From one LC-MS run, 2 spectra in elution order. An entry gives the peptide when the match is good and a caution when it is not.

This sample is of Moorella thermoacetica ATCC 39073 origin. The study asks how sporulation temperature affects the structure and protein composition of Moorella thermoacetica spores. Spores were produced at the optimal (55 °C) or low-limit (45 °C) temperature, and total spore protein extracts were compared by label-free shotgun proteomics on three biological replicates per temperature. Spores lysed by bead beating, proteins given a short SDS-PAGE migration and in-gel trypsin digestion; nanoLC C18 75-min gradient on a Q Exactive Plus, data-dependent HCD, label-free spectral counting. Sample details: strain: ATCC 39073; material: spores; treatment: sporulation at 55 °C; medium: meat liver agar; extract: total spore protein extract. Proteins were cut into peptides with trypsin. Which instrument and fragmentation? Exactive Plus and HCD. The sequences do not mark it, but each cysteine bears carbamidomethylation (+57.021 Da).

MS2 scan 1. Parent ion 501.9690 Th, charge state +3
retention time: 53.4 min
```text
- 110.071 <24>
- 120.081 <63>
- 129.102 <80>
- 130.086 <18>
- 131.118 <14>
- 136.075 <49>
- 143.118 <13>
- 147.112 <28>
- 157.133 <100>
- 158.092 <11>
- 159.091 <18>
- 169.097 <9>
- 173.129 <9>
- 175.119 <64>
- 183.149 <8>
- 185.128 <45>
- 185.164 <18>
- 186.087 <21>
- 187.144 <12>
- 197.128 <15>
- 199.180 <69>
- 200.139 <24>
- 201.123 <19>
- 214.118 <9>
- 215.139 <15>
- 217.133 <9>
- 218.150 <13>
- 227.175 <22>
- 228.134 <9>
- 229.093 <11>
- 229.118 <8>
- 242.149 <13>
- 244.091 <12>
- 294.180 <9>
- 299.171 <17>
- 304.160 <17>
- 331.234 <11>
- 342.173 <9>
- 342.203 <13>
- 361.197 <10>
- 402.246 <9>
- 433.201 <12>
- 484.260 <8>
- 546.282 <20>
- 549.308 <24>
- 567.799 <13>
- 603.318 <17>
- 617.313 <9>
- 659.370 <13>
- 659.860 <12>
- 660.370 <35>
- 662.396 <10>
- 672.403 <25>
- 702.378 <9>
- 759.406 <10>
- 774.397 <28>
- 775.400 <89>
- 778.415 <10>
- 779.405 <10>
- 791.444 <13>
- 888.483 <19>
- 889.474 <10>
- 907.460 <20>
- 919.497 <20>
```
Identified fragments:
- y1, 147.112
- y2, 218.150
- y3, 331.234
- y6, 672.403
- y1-H2O, 129.102
- y1-NH3, 130.086
- y2-H2O, 200.139
- y2-NH3, 201.123
- b6-NH3, 702.378
- imm Y, 136.075
Candidates, best first:
* IKSLNYLNNIIAK (prob. 0.80)
Likely also present: LLDLIEER [z=2] - y1 175.119, b2 227.175, y2 304.160, b3 342.203, y3 433.201, y5 659.370, y6 774.397

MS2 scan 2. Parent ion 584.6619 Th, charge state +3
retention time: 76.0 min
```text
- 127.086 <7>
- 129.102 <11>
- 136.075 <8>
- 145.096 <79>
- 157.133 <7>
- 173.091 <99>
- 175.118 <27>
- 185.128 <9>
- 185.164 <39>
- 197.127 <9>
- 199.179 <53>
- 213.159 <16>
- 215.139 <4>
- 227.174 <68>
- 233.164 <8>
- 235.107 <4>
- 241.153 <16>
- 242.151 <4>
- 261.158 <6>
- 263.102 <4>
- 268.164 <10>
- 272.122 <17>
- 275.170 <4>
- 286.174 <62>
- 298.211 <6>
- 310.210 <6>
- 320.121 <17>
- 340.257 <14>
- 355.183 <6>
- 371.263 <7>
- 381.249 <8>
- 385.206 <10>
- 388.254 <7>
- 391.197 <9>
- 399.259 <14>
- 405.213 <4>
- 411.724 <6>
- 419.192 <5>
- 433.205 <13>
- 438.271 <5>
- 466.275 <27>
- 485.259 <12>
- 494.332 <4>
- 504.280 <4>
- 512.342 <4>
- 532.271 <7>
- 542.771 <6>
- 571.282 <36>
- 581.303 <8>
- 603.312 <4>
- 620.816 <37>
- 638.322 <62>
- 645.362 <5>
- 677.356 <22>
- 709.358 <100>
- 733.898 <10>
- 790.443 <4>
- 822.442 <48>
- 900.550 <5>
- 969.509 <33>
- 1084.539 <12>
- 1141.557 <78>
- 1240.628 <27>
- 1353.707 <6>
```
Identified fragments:
- y1, 175.118
- y3, 466.275
- y4, 581.303
- y5, 638.322
- y6, 709.358
- y6(2+), 355.183
- y7, 822.442
- y7(2+), 411.724
- y8, 969.509
- y8(2+), 485.259
- y9, 1084.539
- y9(2+), 542.771
- y10, 1141.557
- y10(2+), 571.282
- y11, 1240.628
- y11(2+), 620.816
- y12, 1353.707
- y12(2+), 677.356
- y13(2+), 733.898
- y14(2+), 790.443
- b2, 173.091
- b3, 286.174
- b4, 399.259
- b5, 512.342
- b3-H2O, 268.164
- b4-H2O, 381.249
- b5-H2O, 494.332
- a2, 145.096
- a4, 371.263
- internal AL-CO, 157.133
- internal AL, 185.128
- internal LV-CO, 185.164
- internal LL-CO, 199.179
- internal LV, 213.159
- internal LL, 227.174
- internal FL-CO, 233.164
- internal DF-CO, 235.107
- internal FL, 261.158
- internal DF, 263.102
- internal VGD, 272.122
- internal ALL, 298.211
- internal GDF, 320.121
- internal LLL, 340.257
- internal LVGD, 385.206
- internal VGDF, 419.192
- internal GDFL, 433.205
- imm Y, 136.075
Candidates, best first:
* TALLLVGDFLAGDYKR (prob. 0.99)
PTMs: none; Intensity explained: 91%